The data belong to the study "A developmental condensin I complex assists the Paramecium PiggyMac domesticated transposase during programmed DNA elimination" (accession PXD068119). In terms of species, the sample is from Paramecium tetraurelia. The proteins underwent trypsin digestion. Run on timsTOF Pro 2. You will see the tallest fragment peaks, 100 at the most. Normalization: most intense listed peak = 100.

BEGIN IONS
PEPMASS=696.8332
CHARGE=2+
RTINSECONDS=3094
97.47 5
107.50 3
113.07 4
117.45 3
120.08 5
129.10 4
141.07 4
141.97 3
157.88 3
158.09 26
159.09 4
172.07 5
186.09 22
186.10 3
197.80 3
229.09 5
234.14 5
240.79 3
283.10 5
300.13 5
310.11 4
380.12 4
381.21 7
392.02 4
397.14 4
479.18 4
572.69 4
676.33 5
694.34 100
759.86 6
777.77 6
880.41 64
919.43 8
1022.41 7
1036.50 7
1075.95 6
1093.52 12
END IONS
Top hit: NANGGVWPTDFSK
Match confidence: confident
Lower-ranked matches: none found
Chemical formula: C62H89N17O20 | Mass error: +3.5 ppm | Explained intensity: 77% | Cleavages seen: 7 of 12 | Observed mass: 1391.652 Da
Interpreted peaks:
ion	m/z
immonium F	120.08
y1-H2O	129.10
a2	158.09
immonium W	159.09
internal-NG	172.07
b2	186.09
internal-NGG	229.09
y2	234.14
b3-NH3	283.10
b3	300.13
y3	381.21
b5-NH3	397.14
y6-H2O	676.33
y6	694.34
y7	880.41
y9	1036.50
y10	1093.52